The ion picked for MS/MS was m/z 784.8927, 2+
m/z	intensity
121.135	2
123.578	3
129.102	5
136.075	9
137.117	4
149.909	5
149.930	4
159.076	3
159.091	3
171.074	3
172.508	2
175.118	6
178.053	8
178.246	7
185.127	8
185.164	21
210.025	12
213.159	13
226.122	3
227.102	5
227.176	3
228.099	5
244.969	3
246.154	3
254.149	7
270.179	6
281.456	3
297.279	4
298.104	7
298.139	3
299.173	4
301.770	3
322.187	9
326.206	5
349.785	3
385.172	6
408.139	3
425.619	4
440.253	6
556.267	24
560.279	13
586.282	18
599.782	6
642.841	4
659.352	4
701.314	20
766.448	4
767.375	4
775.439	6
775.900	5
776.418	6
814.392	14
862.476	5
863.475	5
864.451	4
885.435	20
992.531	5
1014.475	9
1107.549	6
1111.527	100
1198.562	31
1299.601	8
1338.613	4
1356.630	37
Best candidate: VLGTSPEAIDSAENR(+10) - 0.99
Modified residues: a heavy SILAC label on R15
Precursor mass error: -0.6 ppm
Explained intensity: 64%
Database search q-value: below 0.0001
Protein: Multifunctional protein CAD (CAD, P27708)
Protein's organism: Homo sapiens
Measured neutral mass: 1567.771 Da
Fragment assignments:
- y1, 185.127
- y2, 299.173
- y5, 586.282
- y6, 701.314
- y7, 814.392
- y8, 885.435
- y9, 1014.475
- y10, 1111.527
- y10++, 556.267
- y11, 1198.562
- y11++, 599.782
- y12, 1299.601
- y13, 1356.630
- b2, 213.159
- b3, 270.179
- y13-H2O, 1338.613
- b5-H2O, 440.253
- a2, 185.164
- parent-H2O++, 775.900
- internal GT, 159.076
- internal PE, 227.102
- internal PEA, 298.139
- internal SPEA, 385.172

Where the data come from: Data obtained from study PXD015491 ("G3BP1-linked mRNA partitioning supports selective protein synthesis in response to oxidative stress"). The material is from Homo sapiens. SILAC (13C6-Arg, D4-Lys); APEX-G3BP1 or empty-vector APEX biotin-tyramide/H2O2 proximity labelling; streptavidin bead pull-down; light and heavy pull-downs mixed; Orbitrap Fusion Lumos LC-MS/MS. Protein digestion was performed with trypsin. The peptide ions were fragmented by HCD; the mass spectrometer was Orbitrap Fusion Lumos.